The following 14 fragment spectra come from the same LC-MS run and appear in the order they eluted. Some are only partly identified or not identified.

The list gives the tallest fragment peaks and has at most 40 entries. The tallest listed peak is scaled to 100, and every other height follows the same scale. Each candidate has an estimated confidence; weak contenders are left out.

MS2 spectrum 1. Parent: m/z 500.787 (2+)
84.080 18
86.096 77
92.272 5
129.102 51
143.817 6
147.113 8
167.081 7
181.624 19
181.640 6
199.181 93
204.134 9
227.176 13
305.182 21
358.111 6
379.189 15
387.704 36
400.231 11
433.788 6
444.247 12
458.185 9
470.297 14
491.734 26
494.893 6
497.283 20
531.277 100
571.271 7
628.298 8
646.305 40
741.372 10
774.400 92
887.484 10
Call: LIKDPETGK (0.99)
Bond coverage: 7 of 8
Marked peaks: 531.277: y5; 199.181: a2; 774.400: y7; 86.096: L/I immonium; 129.102: y1-H2O; 646.305: y6; 387.704: y7 2+; 305.182: y3; 84.080: K-NH3 immonium; 379.189: y7-NH3 2+; 470.297: b4; 227.176: b2; 444.247: y8 2+; 887.484: y8; 204.134: y2; 147.113: y1; 628.298: y6-H2O

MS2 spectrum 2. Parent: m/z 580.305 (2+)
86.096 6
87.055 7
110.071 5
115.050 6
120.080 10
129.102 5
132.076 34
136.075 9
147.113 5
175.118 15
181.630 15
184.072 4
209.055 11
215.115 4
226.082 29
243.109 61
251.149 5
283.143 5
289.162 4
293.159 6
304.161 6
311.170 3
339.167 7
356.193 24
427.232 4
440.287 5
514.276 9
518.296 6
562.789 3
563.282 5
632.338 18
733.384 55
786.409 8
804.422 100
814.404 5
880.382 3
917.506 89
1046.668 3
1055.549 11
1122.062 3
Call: NQLATNTLER (0.99)
Bond coverage: 7 of 9
Marked peaks: 804.422: y7; 917.506: y8; 243.109: b2; 733.384: y6; 226.082: b2-NH3; 356.193: b3; 632.338: y5; 175.118: y1; 514.276: y9-H2O 2+; 786.409: y7-H2O; 87.055: a1; 339.167: b3-NH3; 518.296: y4; 86.096: L/I immonium; 304.161: y2; 215.115: a2; 427.232: b4

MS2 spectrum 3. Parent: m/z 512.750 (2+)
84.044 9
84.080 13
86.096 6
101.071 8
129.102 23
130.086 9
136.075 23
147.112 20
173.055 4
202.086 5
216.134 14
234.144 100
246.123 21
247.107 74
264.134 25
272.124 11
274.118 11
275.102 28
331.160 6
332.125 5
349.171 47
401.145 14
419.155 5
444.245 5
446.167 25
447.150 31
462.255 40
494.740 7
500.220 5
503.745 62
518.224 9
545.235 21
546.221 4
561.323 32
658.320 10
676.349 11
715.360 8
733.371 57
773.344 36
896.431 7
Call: QYGDVIDSK (0.99)
Bond coverage: 8 of 8
Marked peaks: 234.144: y2; 503.745: prec-H2O 2+; 733.371: y7; 349.171: y3; 462.255: y4; 773.344: b7-H2O; 561.323: y5; 447.150: b4-NH3; 275.102: b2-NH3; 446.167: b4-H2O; 264.134: a2; 129.102: y1-H2O; 136.075: Y immonium; 545.235: b5-H2O; 147.112: y1; 216.134: y2-H2O; 84.080: K-NH3 immonium; 274.118: b2-H2O; 676.349: y6; 272.124: GDV internal; 658.320: b6-H2O; 84.044: Q-NH3 immonium; 130.086: y1-NH3; 101.071: a1; 715.360: y7-H2O; 896.431: y8; 331.160: y3-H2O; 86.096: L/I immonium; 332.125: b3-NH3; 444.245: y4-H2O; 173.055: GD internal; 546.221: b5-NH3

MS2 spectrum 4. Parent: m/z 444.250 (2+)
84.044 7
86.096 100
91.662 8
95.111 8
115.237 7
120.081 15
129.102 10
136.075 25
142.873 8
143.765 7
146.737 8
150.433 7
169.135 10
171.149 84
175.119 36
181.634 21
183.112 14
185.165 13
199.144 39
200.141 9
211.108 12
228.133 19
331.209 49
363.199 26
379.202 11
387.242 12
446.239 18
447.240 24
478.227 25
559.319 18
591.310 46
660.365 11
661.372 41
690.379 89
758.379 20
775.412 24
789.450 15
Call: LNTLDGVR (0.85); INTLDGVR (0.15)
The sequence fits with Ile and with Leu.
Bond coverage: 5 of 7
Marked peaks, assuming the first: 86.096: L/I immonium; 331.209: y3; 175.119: y1; 228.133: b2; 446.239: y4; 559.319: y5; 211.108: b2-NH3; 660.365: y6; 379.202: y7-NH3 2+; 200.141: a2

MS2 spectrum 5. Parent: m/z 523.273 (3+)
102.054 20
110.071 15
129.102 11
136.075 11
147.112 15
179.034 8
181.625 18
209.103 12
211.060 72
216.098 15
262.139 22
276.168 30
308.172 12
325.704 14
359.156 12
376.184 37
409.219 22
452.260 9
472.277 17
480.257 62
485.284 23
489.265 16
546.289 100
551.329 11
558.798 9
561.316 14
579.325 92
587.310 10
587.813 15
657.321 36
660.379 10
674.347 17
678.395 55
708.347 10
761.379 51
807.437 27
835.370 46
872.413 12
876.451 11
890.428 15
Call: ATVHAVVESQGLNDK (0.99)
Bond coverage: 11 of 14
Marked peaks: 546.289: y5; 579.325: b6; 480.257: b5; 678.395: b7; 761.379: y7; 376.184: y3; 657.321: y6-NH3; 807.437: b8; 262.139: y2; 409.219: b4; 102.054: E immonium; 674.347: y6; 489.265: y4; 147.112: y1; 890.428: y8; 587.813: b12-H2O 2+; 216.098: SQ internal; 110.071: H immonium; 561.316: b6-H2O; 872.413: y8-H2O; 308.172: VHA internal; 209.103: HA internal; 359.156: y3-NH3; 551.329: a6; 129.102: y1-H2O; 876.451: b9-H2O; 660.379: b7-H2O; 452.260: a5

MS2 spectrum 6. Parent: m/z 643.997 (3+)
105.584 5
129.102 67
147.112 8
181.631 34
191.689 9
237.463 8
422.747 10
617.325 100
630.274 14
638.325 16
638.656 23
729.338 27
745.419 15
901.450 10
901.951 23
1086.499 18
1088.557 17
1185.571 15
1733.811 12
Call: KAEGEDVIEDVKPTGQSK (0.90)
Bond coverage: 8 of 17; Protein's organism: Arabidopsis thaliana
Marked peaks: 617.325: y6; 129.102: y1-H2O; 729.338: b7; 638.656: prec-NH3 3+ isotope; 1086.499: b10; 1088.557: y10; 638.325: prec-NH3 3+; 1185.571: b11; 745.419: y7; 630.274: b6; 422.747: y8 2+; 901.450: y17 2+; 147.112: y1

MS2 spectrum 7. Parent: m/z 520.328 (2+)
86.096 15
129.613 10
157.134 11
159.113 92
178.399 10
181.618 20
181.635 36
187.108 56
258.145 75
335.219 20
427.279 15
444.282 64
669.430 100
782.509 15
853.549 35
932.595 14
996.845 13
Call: SVALPKPLSK (0.85)
Bond coverage: 4 of 9
Marked peaks: 669.430: y6; 159.113: a2; 258.145: b3; 444.282: y4; 187.108: b2; 853.549: y8; 335.219: y6 2+; 427.279: y8 2+; 86.096: L/I immonium; 782.509: y7

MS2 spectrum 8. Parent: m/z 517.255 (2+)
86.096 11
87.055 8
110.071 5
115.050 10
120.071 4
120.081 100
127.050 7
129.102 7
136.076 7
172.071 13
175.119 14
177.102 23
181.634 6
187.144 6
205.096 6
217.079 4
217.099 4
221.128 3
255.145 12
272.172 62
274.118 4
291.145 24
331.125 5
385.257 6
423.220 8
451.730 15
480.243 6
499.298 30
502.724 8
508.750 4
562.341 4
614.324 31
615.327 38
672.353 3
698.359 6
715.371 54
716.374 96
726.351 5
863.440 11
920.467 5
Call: GGGFTDNIPR (0.99)
Bond coverage: 8 of 9
Marked peaks: 120.081: F immonium; 272.172: y2; 715.371: y6; 614.324: y5; 499.298: y4; 177.102: GF-CO internal; 175.119: y1; 172.071: b3; 255.145: y2-NH3; 86.096: L/I immonium; 115.050: b2; 87.055: a2; 385.257: y3; 205.096: GF internal; 331.125: TDN internal

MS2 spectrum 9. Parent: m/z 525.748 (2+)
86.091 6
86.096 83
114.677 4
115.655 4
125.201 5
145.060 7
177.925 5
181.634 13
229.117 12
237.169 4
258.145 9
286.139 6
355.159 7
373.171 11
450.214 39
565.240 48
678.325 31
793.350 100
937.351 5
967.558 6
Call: SGIDLDSGMR (0.99)
Bond coverage: 5 of 9
Marked peaks: 793.350: y7; 86.096: L/I immonium; 565.240: y5; 450.214: y4; 678.325: y6; 229.117: ID internal; 373.171: b4; 258.145: b3; 145.060: b2; 355.159: b4-H2O; 286.139: GID internal

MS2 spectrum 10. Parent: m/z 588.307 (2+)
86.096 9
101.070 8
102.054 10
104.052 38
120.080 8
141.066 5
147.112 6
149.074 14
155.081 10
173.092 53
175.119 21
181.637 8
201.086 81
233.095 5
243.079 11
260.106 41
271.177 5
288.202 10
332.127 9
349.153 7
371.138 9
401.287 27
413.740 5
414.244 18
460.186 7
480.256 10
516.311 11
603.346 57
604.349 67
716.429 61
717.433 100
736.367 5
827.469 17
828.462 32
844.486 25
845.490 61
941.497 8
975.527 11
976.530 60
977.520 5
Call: AEMQLSDLLR (0.99)
Bond coverage: 8 of 9
Marked peaks: 201.086: b2; 716.429: y6; 603.346: y5; 173.092: a2; 260.106: MQ internal; 104.052: M immonium; 401.287: y3; 844.486: y7; 175.119: y1; 827.469: y7-NH3; 975.527: y8; 516.311: y4; 102.054: E immonium; 288.202: y2; 86.096: L/I immonium; 332.127: b3; 101.070: Q immonium; 460.186: b4; 413.740: y7-H2O 2+; 271.177: y2-NH3

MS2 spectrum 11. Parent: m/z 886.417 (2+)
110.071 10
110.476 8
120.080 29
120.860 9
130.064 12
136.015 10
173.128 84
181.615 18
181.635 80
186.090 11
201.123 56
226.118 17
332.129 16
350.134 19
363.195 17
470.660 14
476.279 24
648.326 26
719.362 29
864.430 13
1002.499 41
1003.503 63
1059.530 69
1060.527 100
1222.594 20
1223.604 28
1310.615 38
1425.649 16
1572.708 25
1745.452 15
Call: TVFDSYGPWAGDISTR (0.99)
Bond coverage: 8 of 15
Marked peaks: 173.128: a2; 1059.530: y10; 201.123: b2; 1002.499: y9; 120.080: F immonium; 719.362: y7; 1223.604: y11 isotope; 648.326: y6; 476.279: y4; 1222.594: y11; 350.134: FDS internal; 363.195: y3

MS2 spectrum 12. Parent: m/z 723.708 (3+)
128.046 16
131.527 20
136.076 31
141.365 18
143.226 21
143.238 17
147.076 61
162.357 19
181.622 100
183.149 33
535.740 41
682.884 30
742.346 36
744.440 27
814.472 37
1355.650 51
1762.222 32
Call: NRAEEAAEQATLAPLIGSSIQ (0.60)
Marked peaks: 147.076: y1; 1355.650: b13; 535.740: b10 2+; 814.472: y8; 742.346: b7

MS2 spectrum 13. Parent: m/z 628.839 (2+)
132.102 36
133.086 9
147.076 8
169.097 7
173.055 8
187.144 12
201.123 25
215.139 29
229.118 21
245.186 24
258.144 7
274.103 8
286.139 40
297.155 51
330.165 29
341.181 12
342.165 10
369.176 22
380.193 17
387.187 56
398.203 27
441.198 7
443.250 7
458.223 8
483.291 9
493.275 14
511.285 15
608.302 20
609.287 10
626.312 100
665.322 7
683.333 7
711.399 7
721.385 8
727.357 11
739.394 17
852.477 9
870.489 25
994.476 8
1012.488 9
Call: GDLTPAQTLDLL (0.98)
Bond coverage: 6 of 11
Marked peaks: 626.312: PAQTLD internal; 387.187: b4; 297.155: PAQ internal; 286.139: b3; 132.102: y1; 330.165: DLT internal; 398.203: TPAQ internal; 870.489: y8; 245.186: y2; 369.176: b4-H2O; 511.285: PAQTL internal; 1012.488: b10; 852.477: y8-H2O; 994.476: b10-H2O; 173.055: b2; 458.223: QTLD internal; 443.250: TLDL internal; 683.333: b7; 665.322: b7-H2O; 258.144: a3

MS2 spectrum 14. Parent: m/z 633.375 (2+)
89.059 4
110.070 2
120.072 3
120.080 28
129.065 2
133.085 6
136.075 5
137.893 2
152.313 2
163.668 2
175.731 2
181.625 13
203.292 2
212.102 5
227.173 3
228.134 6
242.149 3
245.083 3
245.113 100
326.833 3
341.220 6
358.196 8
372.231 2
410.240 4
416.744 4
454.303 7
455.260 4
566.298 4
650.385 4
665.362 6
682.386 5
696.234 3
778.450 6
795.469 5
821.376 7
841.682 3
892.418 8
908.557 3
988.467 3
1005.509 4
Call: GALNVGAVLILPE (0.99)
Bond coverage: 7 of 12
Marked peaks: 245.113: y2; 358.196: y3; 778.450: b9-NH3; 341.220: GAVL internal; 665.362: b8-NH3; 228.134: LN internal; 795.469: b9; 682.386: b8; 455.260: b5; 242.149: b3; 227.173: LI internal; 908.557: b10; 129.065: b2

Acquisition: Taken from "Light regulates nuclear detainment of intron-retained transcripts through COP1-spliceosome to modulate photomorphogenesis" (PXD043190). Organism(s): Arabidopsis thaliana. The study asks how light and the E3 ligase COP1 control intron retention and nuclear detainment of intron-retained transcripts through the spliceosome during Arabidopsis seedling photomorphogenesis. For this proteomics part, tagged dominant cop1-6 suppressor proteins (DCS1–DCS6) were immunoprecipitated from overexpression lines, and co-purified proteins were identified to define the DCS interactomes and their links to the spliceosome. enzyme=trypsin. The instrument was Orbitrap Fusion, and the fragmentation method was HCD.